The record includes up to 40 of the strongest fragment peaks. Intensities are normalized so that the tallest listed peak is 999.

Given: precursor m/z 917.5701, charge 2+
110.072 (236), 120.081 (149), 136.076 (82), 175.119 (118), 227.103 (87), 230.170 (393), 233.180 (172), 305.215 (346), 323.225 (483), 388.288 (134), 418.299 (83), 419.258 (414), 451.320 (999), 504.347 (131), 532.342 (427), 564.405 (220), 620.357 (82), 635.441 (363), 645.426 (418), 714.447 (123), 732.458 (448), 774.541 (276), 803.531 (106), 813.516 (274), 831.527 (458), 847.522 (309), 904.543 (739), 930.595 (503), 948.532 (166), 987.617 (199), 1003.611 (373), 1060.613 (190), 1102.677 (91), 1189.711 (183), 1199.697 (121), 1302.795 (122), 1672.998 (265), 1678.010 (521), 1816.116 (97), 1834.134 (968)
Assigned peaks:
m/z 305.215: tag ion
m/z 419.258: b1
m/z 451.320: y1
m/z 504.347: a2
m/z 532.342: b2
m/z 564.405: y2
m/z 635.441: y3
m/z 645.426: b3
m/z 714.447: b4-18
m/z 732.458: b4
m/z 803.531: a5
m/z 813.516: b5-18
m/z 831.527: b5
m/z 847.522: y5
m/z 904.543: y6
m/z 930.595: b6
m/z 987.617: b7
m/z 1003.611: y7
m/z 1102.677: y8
m/z 1189.711: y9
m/z 1199.697: b9
m/z 1302.795: y10
m/z 1834.134: precursor
ID: [+304.2071]-NILSVVGPDALK[+304.2071] [99%]
PTMs: a TMTpro tag on the N-terminus and a TMTpro tag on K12
Chemical formula: C71[13C]14H146N16[15N]4O23
Theoretical neutral mass: 1833.1221 Da
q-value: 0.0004
Source protein: LOW QUALITY PROTEIN: U4/U6 small nuclear ribonucleoprotein Prp4 (PRPF4, A0A9F2NV07)
Position in protein: 137-148
Observed mass: 1833.126 Da
Order taken from the database: P8-D9

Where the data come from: The specimen is from Python bivittatus. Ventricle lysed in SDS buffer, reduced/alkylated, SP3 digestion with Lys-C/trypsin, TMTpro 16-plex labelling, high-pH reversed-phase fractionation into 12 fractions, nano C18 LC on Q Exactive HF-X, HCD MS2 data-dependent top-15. Sample details: material: heart ventricle tissue; mixed: pooled feeding timepoints (TMT multiplex). The digestion used trypsin. MS used: Q Exactive HF-X. The peak lists were processed by MaxQuant, which moves fragments of known charge to their 1+ m/z.